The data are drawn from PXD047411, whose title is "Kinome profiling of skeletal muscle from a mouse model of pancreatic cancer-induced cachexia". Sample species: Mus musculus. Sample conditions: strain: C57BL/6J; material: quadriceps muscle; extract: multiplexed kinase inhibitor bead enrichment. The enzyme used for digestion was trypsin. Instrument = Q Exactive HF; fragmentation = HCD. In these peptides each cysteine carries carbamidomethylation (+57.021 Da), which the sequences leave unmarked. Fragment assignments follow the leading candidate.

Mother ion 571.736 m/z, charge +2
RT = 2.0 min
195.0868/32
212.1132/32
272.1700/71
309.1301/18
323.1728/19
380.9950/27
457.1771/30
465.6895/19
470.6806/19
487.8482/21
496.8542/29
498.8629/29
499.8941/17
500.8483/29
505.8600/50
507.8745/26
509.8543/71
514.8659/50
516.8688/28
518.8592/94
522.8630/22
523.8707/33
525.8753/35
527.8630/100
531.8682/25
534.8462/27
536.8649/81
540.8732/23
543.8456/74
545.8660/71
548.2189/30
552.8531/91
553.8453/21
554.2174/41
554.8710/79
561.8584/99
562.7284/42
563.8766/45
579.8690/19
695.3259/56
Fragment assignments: no assignments
Interpretation: no confident match
Observed mass: 1141.457 Da